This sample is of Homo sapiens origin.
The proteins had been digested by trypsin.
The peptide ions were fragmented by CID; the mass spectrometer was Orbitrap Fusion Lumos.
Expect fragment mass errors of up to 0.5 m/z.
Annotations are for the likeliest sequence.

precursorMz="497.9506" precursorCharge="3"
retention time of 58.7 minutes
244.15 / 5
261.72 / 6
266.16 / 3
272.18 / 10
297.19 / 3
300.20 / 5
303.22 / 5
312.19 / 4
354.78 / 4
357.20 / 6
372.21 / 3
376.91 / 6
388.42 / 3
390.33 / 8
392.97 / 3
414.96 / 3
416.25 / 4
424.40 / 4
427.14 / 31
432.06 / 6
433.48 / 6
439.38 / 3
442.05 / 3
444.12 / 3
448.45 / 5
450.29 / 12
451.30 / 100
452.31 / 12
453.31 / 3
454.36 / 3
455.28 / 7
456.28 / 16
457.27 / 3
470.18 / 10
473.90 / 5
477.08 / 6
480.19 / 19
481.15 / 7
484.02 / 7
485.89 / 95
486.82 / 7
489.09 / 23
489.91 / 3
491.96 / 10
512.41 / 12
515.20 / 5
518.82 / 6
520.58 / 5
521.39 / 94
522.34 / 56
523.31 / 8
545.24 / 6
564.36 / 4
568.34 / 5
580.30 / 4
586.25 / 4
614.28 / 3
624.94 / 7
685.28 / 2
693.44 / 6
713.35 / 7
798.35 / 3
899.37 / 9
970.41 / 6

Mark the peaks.
y(1) = 451.30, b(3) = 580.30, b(6) = 970.41, b(6)(2+) = 485.89, b(7)-18(2+) or y(7)-17(2+) = 512.41, prec-18(3+) = 491.96

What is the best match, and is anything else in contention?
[TMTpro]-FAGQDFAK[TMTpro] (fairly confident, 90%)

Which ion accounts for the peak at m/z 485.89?
You are looking at b(6)(2+) at m/z 485.89, which corresponds to the first 6 residues (FAGQDF), charge 2+.

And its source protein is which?
P2X purinoceptor 3 (P2RX3, P56373), residues 224 to 231.

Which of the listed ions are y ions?
y1.

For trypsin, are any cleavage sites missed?
No, none.